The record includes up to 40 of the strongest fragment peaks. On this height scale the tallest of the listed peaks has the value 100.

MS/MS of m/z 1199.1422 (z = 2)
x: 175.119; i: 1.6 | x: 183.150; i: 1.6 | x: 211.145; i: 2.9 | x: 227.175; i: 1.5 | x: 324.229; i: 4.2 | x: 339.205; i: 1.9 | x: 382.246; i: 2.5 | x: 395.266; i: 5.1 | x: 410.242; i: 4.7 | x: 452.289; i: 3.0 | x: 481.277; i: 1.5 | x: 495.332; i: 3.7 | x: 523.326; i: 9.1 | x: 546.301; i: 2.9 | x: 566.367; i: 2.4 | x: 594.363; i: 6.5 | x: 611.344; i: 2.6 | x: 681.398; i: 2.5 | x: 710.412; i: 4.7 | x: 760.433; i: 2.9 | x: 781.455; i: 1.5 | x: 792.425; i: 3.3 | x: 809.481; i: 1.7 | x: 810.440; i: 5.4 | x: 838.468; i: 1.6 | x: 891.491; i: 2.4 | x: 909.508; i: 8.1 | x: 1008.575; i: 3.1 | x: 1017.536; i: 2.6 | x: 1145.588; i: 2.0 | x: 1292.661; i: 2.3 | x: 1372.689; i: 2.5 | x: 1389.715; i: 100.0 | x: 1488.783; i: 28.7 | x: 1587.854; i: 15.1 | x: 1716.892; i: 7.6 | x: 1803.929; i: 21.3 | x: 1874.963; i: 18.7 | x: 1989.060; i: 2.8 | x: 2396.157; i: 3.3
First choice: AGAPLLASEVVPFQQETLAQTAR
ID confidence: 99%
Runners-up: none close
Modified residues: none; Chemical formula: C106H173N29O34; Calculated mass: 2396.2700 Da; Share of listed intensity explained: 93%; Backbone bonds with an ion: 13 of 22; Neutral mass: 2396.270 Da; Order taken from the database: A1-L5, Q15-E16, T17-L18, A19-A22
Peak labels: 175.119 y(1) | 546.301 y(5) | 760.433 y(7) | 1017.536 y(9) | 1145.588 y(10) | 1292.661 y(11) | 1389.715 y(12) | 1488.783 y(13) | 1587.854 y(14) | 1716.892 y(15) | 1803.929 y(16) | 1874.963 y(17) | 410.242 b(5) | 523.326 b(6) | 594.363 b(7) | 681.398 b(8) | 810.440 b(9) | 909.508 b(10) | 1008.575 b(11) | 1372.689 y(12)-NH3 | 792.425 b(9)-H2O | 891.491 b(10)-H2O | 382.246 a(5) | 495.332 a(6) | 566.367 a(7) | 183.150 int PL-CO | 211.145 int PL | 227.175 int LL | 324.229 int PLL | 339.205 int GAPL | 395.266 int APLL | 611.344 int PLLASE

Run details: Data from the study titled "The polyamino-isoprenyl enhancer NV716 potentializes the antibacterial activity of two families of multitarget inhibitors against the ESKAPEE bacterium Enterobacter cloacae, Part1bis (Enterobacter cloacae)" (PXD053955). Source organism: Enterobacter cloacae. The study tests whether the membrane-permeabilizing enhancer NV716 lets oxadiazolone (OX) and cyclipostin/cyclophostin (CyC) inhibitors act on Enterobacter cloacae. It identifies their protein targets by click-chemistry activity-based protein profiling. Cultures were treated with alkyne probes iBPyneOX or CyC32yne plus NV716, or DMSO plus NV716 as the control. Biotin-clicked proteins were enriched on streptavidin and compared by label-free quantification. Sample conditions: strain: ATCC 23355; material: cell lysate; extract: streptavidin enrichment of click-labelled proteins. The proteins were cleaved with trypsin. Which instrument? Q Exactive Plus. These are deconvoluted peaks, so an ion of higher charge, the precursor included, can appear at its 1+ m/z.